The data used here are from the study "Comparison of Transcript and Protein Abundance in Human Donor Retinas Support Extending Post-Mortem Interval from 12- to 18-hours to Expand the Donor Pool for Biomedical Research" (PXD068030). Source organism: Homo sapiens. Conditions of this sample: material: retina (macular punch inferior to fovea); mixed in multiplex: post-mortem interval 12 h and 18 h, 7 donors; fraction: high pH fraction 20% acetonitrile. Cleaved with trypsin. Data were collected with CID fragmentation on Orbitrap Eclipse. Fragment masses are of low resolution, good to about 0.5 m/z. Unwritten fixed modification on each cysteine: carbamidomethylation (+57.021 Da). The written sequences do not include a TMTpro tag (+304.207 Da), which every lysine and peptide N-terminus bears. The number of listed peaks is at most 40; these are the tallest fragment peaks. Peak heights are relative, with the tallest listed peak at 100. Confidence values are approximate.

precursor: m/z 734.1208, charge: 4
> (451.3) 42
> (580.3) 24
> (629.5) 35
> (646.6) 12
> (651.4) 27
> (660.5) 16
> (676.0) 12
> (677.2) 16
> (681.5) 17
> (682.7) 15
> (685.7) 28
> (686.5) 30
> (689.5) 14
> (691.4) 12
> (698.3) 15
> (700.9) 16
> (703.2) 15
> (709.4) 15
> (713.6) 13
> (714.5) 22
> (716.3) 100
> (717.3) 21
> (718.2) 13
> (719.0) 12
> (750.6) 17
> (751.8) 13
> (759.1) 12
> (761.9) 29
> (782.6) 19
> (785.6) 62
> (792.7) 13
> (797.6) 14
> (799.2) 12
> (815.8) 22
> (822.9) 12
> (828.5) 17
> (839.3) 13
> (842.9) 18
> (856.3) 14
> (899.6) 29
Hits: {"EFEETMDALQADIDQLEAEK": "90%"}
PTMs: only the fixed ones
Chemical formula: C114[13C]14H203N25[15N]4O46S
Mass error: +1.1 ppm
Matched intensity: 31%
Backbone bonds with an ion: 8 of 19
Observed mass: 2932.454 Da
Peak labels: 785.6: b11²⁺ | 451.3: y1 | 629.5: b8²⁺ | 899.6: b13²⁺ | 651.4: y3 | 580.3: y2 | 782.6: y11²⁺ | 842.9: b12²⁺ | 839.3: b4 or y12²⁺